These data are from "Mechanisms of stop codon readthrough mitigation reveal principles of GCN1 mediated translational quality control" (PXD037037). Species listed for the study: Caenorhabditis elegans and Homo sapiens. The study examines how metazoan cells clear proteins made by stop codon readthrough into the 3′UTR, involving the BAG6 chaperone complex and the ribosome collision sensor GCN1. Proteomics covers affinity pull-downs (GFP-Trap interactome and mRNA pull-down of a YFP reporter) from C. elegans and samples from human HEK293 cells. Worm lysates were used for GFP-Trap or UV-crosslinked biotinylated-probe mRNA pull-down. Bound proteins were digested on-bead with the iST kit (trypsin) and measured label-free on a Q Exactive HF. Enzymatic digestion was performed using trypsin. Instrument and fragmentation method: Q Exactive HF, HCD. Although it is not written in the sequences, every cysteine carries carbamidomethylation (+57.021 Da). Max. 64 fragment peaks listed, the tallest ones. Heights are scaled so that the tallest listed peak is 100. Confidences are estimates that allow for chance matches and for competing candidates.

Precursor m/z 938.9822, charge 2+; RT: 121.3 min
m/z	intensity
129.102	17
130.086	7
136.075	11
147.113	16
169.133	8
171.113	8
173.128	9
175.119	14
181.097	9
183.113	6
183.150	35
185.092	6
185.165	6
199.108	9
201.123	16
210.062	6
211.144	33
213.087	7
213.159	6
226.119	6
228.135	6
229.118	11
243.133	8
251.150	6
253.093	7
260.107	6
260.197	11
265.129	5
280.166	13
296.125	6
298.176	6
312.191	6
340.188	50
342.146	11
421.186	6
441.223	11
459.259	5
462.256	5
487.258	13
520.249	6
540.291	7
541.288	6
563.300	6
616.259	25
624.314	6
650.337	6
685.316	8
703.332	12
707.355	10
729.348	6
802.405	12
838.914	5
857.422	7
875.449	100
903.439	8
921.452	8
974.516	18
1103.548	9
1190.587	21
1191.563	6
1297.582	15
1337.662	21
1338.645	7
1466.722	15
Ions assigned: 129.102 (y1-H2O+) | 130.086 (y1-NH3+) | 147.113 (y1+) | 171.113 (int. TP-CO) | 173.128 (a2+) | 181.097 (int. TP-H2O) | 183.113 (b2-H2O+) | 183.150 (int. PL-CO) | 199.108 (int. TP) | 201.123 (b2+) | 211.144 (int. PL) | 226.119 (int. PAG) | 229.118 (int. EV) | 243.133 (int. LE) | 260.197 (y2+) | 280.166 (b3-H2O+) | 298.176 (b3+) | 312.191 (int. TPL) | 340.188 (int. PLE) | 462.256 (y4+) | 487.258 (int. PLEF) | 563.300 (y5+) | 650.337 (y6+) | 703.332 (int. PLEFSE) | 707.355 (y7+) | 838.914 (y16++) | 857.422 (y9-H2O+) | 875.449 (y9+) | 903.439 (b8+) | 974.516 (y10+) | 1103.548 (y11+) | 1190.587 (y12+) | 1337.662 (y13+) | 1466.722 (y14+)
Interpretation: VTPLEFSEVPAGSTSDIK [0.99]
Mods: none
Formula: C83H133N19O30
Calculated monoisotopic mass: 1875.9466 Da
Precursor mass error: +1.7 ppm
Share of listed intensity explained: 69%
Backbone bonds with an ion: 14 of 17
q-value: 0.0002
Protein's organism: Caenorhabditis elegans